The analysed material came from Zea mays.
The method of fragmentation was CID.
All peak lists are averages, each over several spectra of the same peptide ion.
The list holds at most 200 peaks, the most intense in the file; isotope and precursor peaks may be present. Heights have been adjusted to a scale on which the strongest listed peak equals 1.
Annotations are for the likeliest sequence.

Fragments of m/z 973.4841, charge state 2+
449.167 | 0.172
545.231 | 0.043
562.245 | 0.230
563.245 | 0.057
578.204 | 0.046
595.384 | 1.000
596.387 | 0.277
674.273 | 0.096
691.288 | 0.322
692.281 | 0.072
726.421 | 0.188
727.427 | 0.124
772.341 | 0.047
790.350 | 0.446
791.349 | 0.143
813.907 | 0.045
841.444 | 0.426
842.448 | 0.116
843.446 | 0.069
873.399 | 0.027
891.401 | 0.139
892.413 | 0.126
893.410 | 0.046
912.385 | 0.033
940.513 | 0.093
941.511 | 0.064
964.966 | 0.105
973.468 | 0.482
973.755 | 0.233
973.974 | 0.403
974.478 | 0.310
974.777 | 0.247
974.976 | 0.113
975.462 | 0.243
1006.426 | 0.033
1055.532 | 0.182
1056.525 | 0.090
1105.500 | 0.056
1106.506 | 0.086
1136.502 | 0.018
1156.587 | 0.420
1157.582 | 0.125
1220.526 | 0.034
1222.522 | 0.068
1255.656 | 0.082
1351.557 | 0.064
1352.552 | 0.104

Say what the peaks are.
595.384 [y(5)], 726.421 [y(6)], 841.444 [y(7)], 940.513 [y(8)], 1055.532 [y(9)], 1156.587 [y(10)], 1255.656 [y(11)], 813.907 [y(14)^2], 449.167 [b(4)], 562.245 [b(5)], 691.288 [b(6)], 790.350 [b(7)], 891.401 [b(8)], 1006.426 [b(9)], 1105.500 [b(10)], 1220.526 [b(11)], 1351.557 [b(12)], 772.341 [b(7)-H2O], 873.399 [b(8)-H2O], 964.966 [p-NH3^2], 973.468 [p^2], 563.245 [b(5) iso1], 596.387 [y(5) iso1], 692.281 [b(6) iso1], 727.427 [y(6) iso1], 791.349 [b(7) iso1], 842.448 [y(7) iso1], 843.446 [y(7) iso2], 892.413 [b(8) iso1], 893.410 [b(8) iso2], 941.511 [y(8) iso1], 973.974 [p^2 iso1], 974.478 [p^2 iso2], 974.976 [p^2 iso3], 1056.525 [y(9) iso1], 1157.582 [y(10) iso1], 1352.552 [b(12) iso1]

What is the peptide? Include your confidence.
SMTEIEVTDVDMPPLIR
P(correct): 99%